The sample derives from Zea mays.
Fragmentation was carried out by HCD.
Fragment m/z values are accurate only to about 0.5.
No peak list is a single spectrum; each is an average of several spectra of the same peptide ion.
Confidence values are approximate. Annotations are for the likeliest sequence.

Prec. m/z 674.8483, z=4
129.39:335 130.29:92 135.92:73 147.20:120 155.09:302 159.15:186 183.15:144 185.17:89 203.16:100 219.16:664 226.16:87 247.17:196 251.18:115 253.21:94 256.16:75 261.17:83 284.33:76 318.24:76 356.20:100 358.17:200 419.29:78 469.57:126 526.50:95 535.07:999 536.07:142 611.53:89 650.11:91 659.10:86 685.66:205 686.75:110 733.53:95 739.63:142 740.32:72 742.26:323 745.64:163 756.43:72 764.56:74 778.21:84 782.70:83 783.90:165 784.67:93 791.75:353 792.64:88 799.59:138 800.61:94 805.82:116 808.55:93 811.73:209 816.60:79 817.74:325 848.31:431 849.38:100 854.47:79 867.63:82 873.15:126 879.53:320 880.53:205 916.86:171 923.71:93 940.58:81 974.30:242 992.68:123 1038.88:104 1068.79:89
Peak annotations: y10++ at 535.07, a2 at 219.16, y15++ at 848.31, y14++ at 791.75, y22+++ at 817.74, y13++ at 742.26, y17++ or a9 at 974.30, y12++ at 685.66, b2 at 247.17, imm(W) at 159.15, y16++ at 916.86, y21+++ at 783.90, y20+++ at 745.64, y8 at 799.59, y1 at 147.20, b14-H2O++ at 805.82, y18++ at 1038.88, y16+++ at 611.53, y10 at 1068.79, y2 at 261.17, b16-H2O++ at 940.58, y4 at 419.29, y3 at 318.24
Candidate peptides: {"M(ox)VTDGTEN(deam)HLVLWDLRPLGLTGNK": "98%"}
Molecular formula: C118H190N32O38S
Bond coverage: 15 of 23